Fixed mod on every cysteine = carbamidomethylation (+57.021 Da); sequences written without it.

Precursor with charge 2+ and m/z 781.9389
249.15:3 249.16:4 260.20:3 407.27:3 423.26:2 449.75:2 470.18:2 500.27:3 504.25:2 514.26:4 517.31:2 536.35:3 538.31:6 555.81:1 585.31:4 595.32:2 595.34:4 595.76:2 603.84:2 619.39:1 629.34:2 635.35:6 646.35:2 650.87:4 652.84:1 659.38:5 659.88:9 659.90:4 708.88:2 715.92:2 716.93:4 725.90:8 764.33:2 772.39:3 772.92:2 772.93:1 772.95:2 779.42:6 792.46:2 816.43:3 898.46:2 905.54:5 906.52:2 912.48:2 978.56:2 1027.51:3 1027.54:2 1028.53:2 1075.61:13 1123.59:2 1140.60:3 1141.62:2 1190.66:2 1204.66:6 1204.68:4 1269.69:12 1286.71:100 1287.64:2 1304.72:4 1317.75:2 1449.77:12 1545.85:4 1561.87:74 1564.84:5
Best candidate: LYPNPAKNELYLK
Reliability: 99%
Mods: none
Formula: C74H115N17O20
Monoisotopic mass: 1561.8504 Da
Mass error: +8.2 ppm
Share of listed intensity explained: 49%
Neutral mass: 1561.863 Da
Order not shown by the fragments: A6-K7
Annotated peaks:
| m/z | ion |
|---|---|
| 249.16 | a2 |
| 260.20 | y2 |
| 423.26 | y3 |
| 449.75 | b8(2+) |
| 514.26 | b9(2+) |
| 536.35 | y4 |
| 538.31 | y9(2+) |
| 595.34 | y10(2+) |
| 635.35 | y11-NH3(2+) |
| 708.88 | b12(2+) |
| 772.93 | p-H2O(2+) |
| 779.42 | y6 |
| 898.46 | b8 |
| 978.56 | y8 |
| 1027.51 | b9 |
| 1075.61 | y9 |
| 1123.59 | b10-NH3 |
| 1140.60 | b10 |
| 1269.69 | y11-NH3 |
| 1286.71 | y11 |
| 1449.77 | y12 |

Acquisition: The material is from Chryseobacterium nematophagum. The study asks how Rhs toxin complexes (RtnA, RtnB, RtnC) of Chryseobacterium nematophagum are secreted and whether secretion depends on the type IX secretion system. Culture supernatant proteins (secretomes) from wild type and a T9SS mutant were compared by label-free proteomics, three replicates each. The sample: material: culture supernatant (secreted proteins); genotype: wild type; time: overnight culture; extract: TCA precipitation. The protein sample was treated with trypsin for digestion. Acquisition was done on timsTOF HT.